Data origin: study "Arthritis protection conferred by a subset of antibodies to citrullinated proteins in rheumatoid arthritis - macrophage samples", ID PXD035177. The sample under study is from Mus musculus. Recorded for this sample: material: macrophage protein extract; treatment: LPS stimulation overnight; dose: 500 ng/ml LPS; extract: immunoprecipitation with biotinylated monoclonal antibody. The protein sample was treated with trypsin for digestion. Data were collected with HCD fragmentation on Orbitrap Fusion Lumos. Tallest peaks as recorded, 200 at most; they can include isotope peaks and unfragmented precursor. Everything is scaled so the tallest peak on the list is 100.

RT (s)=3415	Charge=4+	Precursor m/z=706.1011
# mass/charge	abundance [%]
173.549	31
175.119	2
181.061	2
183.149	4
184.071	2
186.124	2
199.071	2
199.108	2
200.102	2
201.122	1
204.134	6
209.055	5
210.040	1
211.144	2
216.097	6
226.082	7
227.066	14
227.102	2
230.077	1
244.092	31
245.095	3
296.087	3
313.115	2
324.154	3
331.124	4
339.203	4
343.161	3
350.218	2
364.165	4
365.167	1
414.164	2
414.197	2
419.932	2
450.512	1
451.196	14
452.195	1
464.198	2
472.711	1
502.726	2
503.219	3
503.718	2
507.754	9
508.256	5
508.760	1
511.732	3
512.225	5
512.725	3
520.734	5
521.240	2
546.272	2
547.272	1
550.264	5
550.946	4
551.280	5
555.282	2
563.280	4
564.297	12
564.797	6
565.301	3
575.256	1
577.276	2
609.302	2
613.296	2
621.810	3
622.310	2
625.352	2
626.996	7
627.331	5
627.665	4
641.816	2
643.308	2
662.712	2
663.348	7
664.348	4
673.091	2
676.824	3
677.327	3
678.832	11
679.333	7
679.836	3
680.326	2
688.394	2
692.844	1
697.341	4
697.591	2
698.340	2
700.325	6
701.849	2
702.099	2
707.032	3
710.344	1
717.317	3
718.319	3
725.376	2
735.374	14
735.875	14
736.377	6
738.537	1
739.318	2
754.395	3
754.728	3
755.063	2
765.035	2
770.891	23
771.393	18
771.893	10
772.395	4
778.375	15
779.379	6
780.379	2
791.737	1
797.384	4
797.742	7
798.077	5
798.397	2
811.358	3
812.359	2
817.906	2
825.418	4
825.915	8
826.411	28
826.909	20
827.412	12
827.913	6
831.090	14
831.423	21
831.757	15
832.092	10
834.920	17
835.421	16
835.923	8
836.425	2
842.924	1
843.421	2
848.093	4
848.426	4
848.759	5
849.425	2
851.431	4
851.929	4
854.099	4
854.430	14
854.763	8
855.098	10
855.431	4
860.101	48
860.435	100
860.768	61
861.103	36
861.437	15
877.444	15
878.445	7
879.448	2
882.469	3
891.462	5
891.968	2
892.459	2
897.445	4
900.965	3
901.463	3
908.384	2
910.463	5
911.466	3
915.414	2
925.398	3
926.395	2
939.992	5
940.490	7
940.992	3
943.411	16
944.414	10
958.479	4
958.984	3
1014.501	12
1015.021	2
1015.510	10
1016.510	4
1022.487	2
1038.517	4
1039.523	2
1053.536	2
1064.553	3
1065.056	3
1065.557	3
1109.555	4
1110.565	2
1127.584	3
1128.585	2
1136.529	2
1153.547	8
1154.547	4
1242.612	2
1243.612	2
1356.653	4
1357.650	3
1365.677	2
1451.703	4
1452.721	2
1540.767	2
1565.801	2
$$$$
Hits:
#1 DQSTERPEPIQALNDLHVDLVSC[Carbamidomethyl]GK (99%)
Modified residues: carbamidomethylation on C23
Molecular formula: C118H193N35O43S
Calculated monoisotopic mass: 2820.3712 Da
Precursor mass error: +1.4 ppm
Bond coverage: 20 of 24
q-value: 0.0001
From protein: E3 ISG15--protein ligase Herc6 (Herc6, F2Z461)
Neutral mass: 2820.375 Da
Residues whose order the peaks leave open: D1-Q2, T4-E5, P7-E8, G24-K25
Peaks accounted for:
y2: 204.134
y3: 364.165
y4: 451.196
y5: 550.264
y6: 663.348
y7: 778.375
y8: 877.444
y9: 1014.501
y9^2+: 507.754
y10: 1127.584
y10^2+: 564.297
y11: 1242.612
y11^2+: 621.810
y12: 1356.653
y12^2+: 678.832
y13^2+: 735.374
y14: 1540.767
y14^2+: 770.891
y15^2+: 834.920
y16^2+: 891.462
y17^2+: 939.992
y17^3+: 626.996
y20^3+: 754.395
y22^3+: 831.090
y23^3+: 860.101
b2: 244.092
b3: 331.124
b6: 717.317
b8: 943.411
b9^2+: 520.734
b10: 1153.547
b10^2+: 577.276
b12^2+: 676.824
y2-18: 186.124
y11-17^2+: 613.296
y15-18^2+: 825.915
y15-17^2+: 826.411
b2-18: 226.082
b2-17: 227.066
b3-18: 313.115
b4-18: 414.164
b8-18: 925.398
b9-18^2+: 511.732
b9-17^2+: 512.225
b10-17: 1136.529
a2: 216.097
a8: 915.414
prec-17^4+: 701.849
int PI-28: 183.149
int PE-28: 199.108
int QA: 200.102
int PI: 211.144
int PE: 227.102
int ND: 230.077
int PEP: 324.154
int PIQ: 339.203
int LND: 343.161
int LHV: 350.218
int ALND: 414.197
int PEPIQ: 565.301
b2 iso1: 245.095
y3 iso1: 365.167
y4 iso1: 452.195
y9^2+ iso1: 508.256
y9^2+ iso2: 508.760
b9-17^2+ iso1: 512.725
b9^2+ iso1: 521.240
y10^2+ iso1: 564.797
y11^2+ iso1: 622.310
y17^3+ iso1: 627.331
y17^3+ iso2: 627.665
y6 iso1: 664.348
b12^2+ iso1: 677.327
y12^2+ iso1: 679.333
y12^2+ iso2: 679.836
prec-17^4+ iso1: 702.099
b6 iso1: 718.319
y13^2+ iso1: 735.875
y13^2+ iso2: 736.377
y20^3+ iso1: 754.728
y20^3+ iso2: 755.063
y14^2+ iso1: 771.393
y14^2+ iso2: 771.893
y14^2+ iso3: 772.395
y7 iso1: 779.379
y7 iso2: 780.379
y15-17^2+ iso1: 826.909
y15-17^2+ iso2: 827.412
y15-17^2+ iso3: 827.913
y22^3+ iso1: 831.423
y22^3+ iso2: 831.757
y22^3+ iso3: 832.092
y15^2+ iso1: 835.421
y15^2+ iso2: 835.923
y15^2+ iso3: 836.425
y23^3+ iso1: 860.435
y23^3+ iso2: 860.768
y23^3+ iso3: 861.103
y8 iso1: 878.445
y8 iso2: 879.448
y16^2+ iso1: 891.968
b8-18 iso1: 926.395
y17^2+ iso1: 940.490
y17^2+ iso2: 940.992
b8 iso1: 944.414
y9 iso1: 1015.510
y9 iso2: 1016.510
y10 iso1: 1128.585
b10 iso1: 1154.547
y11 iso1: 1243.612
y12 iso1: 1357.650